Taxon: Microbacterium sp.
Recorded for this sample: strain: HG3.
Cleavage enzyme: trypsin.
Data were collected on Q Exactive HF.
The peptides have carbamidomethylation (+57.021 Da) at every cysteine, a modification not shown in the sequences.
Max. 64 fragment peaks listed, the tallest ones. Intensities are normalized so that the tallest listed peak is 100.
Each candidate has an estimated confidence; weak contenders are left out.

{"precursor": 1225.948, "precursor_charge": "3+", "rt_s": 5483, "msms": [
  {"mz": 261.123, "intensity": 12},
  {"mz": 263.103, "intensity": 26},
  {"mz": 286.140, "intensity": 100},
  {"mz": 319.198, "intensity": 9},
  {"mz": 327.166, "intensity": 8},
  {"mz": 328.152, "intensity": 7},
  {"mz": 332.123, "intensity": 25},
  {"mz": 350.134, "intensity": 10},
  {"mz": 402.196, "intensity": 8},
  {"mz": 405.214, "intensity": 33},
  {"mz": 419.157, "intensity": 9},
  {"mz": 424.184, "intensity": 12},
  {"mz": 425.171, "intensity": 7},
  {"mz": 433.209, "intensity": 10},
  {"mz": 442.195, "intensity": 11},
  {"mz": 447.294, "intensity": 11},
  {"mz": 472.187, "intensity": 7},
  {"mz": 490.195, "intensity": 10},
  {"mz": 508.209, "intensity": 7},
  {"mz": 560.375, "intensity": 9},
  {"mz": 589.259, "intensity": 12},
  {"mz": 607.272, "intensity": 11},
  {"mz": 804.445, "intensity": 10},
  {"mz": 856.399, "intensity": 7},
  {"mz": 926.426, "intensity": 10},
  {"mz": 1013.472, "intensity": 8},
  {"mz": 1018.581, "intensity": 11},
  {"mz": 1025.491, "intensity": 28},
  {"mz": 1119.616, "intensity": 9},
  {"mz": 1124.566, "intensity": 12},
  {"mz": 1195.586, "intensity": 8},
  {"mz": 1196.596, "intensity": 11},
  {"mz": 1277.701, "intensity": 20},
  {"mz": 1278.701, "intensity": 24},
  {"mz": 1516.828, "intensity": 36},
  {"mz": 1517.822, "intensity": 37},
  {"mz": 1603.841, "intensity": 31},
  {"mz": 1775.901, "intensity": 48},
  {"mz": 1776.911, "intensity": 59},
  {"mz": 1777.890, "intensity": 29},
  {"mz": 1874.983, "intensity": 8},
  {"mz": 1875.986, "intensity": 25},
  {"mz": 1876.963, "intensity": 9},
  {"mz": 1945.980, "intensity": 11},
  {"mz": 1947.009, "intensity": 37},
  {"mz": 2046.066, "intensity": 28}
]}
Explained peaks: 319.20 y3, 447.29 y4, 560.38 y5, 804.45 y7, 1018.58 y9, 1119.62 y10, 1277.70 y12, 1516.83 y15, 1603.84 y16, 1775.90 y18, 1874.98 y19, 1945.98 y20, 286.14 b3, 433.21 b4, 607.27 b6, 589.26 b6-18, 405.21 a4, 327.17 internal SPAA, 332.12 internal DFS-18, 350.13 internal DFS, 402.20 internal TTQA, 1278.70 y12+i, 1517.82 y15+i, 1776.91 y18+i
Leading candidate: AVDFSSPYYTTTQAVVAVGDSPAASATTIDELKATK, probability 90%
Formula: C162H255N39O58 | Bond coverage: 15 of 35 | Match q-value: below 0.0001 | Protein: ABC transporter substrate-binding protein (PWF71_17150, A0AAJ6AN79) | Order not fixed by the main ion series: A1-D3, P7-V16, G19-D20, P22-A24, S25-A26, T28-I29, D30-E31, A34-K36